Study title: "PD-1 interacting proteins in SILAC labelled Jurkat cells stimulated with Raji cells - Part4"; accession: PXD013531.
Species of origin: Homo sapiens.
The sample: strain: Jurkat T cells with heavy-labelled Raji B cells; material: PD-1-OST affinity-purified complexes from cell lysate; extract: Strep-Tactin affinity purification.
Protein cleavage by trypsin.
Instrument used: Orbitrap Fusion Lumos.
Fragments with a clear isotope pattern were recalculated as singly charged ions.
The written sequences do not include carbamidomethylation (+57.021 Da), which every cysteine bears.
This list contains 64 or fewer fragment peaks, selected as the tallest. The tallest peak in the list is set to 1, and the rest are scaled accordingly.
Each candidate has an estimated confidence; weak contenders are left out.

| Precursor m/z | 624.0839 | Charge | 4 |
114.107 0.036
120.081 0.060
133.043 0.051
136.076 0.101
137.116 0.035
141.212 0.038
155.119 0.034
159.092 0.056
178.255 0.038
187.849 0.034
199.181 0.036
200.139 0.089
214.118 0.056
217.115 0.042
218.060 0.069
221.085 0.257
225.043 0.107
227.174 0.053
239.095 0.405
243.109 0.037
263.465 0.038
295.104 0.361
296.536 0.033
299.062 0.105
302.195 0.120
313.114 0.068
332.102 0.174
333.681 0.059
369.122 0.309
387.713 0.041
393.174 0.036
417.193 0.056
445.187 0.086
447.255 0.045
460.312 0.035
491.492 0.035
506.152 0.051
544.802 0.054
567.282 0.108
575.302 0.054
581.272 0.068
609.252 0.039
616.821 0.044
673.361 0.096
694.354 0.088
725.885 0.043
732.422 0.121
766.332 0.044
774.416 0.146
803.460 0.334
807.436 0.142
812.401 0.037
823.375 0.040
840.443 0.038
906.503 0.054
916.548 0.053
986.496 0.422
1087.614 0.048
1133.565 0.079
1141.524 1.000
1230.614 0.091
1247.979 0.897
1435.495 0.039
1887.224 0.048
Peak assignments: {"y8": 986.50, "y6": 774.42, "b7": 807.44, "y9(2+)": 567.28, "y11(2+)": 673.36, "b6": 694.35, "y9": 1133.57, "b5": 581.27, "imm. F": 120.08, "b8": 906.50, "imm. C(cam)": 133.04, "y10(2+)": 616.82, "y6(2+)": 387.71, "y1-H2O": 137.12}
Possible peptides:
- IDTHNIIVNQLVFPDPEK(+8)PCK(+8) 0.90
Modified residues: a heavy SILAC label on K18 and a heavy SILAC label on K21; Theoretical neutral mass: 2492.3068 Da; Mass error: -0.1 ppm; Share of listed intensity explained: 19%; Species: Homo sapiens; Order taken from the database: I1-N5, N9-Q10, P14-D15, P16-K21